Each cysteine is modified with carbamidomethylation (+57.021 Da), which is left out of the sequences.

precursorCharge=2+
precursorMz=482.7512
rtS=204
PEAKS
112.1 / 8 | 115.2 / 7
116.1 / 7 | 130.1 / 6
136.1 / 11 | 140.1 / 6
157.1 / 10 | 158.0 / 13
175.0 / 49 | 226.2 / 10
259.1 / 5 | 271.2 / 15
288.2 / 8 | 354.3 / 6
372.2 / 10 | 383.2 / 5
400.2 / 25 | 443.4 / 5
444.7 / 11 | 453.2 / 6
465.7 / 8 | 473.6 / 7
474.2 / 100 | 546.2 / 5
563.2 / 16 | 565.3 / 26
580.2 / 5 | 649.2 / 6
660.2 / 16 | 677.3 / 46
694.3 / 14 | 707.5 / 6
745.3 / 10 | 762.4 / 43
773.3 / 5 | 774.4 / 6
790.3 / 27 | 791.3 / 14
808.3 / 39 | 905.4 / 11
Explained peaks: y1 +R at 175.0 | y2 +L at 288.2 | y4 +YN at 565.3 | y5 +E at 694.3 | y6 +N at 808.3 | b2 +RN at 271.2 | b3 +E at 400.2 | b4 +Y at 563.2 | b5 +N at 677.3 | b6 +L at 790.3 | y1-H2O at 157.1 | y1-NH3 at 158.0 | b3-NH3 at 383.2 | b4-NH3 at 546.2 | b5-NH3 at 660.2 | b6-NH3 at 773.3 | a3 at 372.2 | a5 at 649.2 | a6 at 762.4 | precursor-H2O²⁺ at 474.2 | Y immonium at 136.1
Likeliest peptide: RNEYNLR (0.99)
Calculated mass: 963.4886 Da | Backbone bonds with an ion: 6 of 6 | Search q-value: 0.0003 | Order not fixed by the main ion series: none

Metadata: Cell lysates digested, fractionated, analysed by LC-MS/MS on an Orbitrap Fusion Lumos. Protease for the digest: trypsin. Instrument: Orbitrap Fusion Lumos. Fragment m/z values are accurate only to about 0.5.